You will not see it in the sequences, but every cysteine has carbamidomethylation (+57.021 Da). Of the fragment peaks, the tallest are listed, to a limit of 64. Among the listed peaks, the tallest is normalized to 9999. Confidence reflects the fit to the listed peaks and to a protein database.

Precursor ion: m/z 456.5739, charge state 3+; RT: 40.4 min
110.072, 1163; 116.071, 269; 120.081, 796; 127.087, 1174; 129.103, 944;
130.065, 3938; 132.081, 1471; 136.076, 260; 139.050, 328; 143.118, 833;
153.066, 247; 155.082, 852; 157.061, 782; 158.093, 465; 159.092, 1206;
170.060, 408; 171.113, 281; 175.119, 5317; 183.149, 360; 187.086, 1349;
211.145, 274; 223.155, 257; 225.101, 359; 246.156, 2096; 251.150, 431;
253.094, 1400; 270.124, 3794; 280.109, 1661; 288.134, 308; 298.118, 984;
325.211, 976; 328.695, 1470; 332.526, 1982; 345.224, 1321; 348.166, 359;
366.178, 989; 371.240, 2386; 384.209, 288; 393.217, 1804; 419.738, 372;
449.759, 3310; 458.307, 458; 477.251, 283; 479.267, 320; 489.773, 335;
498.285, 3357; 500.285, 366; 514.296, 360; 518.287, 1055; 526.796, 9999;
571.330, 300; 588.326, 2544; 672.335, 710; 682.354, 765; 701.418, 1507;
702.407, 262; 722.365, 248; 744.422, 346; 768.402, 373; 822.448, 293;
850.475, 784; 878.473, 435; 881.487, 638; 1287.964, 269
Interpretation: Q[Deamidated]WGPLEREPVR
Probability: 0.99
Chemical formula: C61H94N18O18
Theoretical neutral mass: 1366.6993 Da
Error: +0.4 ppm
Protein match: Reticulon-2 (RTN2, O75298)
Organism: Homo sapiens
Measured neutral mass: 1366.700 Da
Residues whose order the peaks leave open: Q1-W2, P9-V10
Marked peaks: [(526.796, "y9²⁺"), (175.119, "y1"), (498.285, "y8²⁺"), (449.759, "y7²⁺"), (371.240, "y3"), (332.526, "y8³⁺"), (393.217, "y6²⁺"), (328.695, "y5²⁺"), (159.092, "immonium W"), (127.087, "internal-GP-CO"), (518.287, "y9-NH3²⁺"), (298.118, "b2-H2O"), (155.082, "internal-GP"), (881.487, "y7-NH3"), (158.093, "y1-NH3"), (768.402, "y6-NH3"), (500.285, "y4"), (183.149, "internal-PL-CO"), (489.773, "y8-NH3²⁺"), (288.134, "a2"), (384.209, "y6-H2O²⁺"), (211.145, "internal-PL")]

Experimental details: Sample species: Homo sapiens. The protein sample was treated with trypsin for digestion. The spectra were recorded with HCD fragmentation.